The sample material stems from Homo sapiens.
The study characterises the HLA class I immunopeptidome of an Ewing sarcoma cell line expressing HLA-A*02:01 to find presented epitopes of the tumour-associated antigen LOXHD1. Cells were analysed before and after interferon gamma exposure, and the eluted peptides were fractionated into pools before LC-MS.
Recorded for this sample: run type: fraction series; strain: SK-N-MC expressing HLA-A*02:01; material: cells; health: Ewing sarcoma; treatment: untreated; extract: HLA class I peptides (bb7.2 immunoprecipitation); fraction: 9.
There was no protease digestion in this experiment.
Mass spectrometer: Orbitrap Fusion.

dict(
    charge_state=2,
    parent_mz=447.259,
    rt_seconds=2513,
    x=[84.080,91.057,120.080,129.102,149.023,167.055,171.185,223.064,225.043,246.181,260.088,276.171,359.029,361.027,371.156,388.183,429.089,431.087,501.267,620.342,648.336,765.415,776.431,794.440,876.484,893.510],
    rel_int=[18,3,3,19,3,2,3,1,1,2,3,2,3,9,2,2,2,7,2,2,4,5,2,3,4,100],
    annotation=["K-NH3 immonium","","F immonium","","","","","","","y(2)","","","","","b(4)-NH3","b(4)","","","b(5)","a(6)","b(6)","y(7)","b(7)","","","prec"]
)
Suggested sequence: KSGDIFKV, 90%
PTMs: none | Elemental formula: C41H68N10O12 | Calculated monoisotopic mass: 892.5018 Da | Intensity explained: 69% | Bonds covered: 5 of 7 | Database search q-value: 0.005 | Protein's organism: Homo sapiens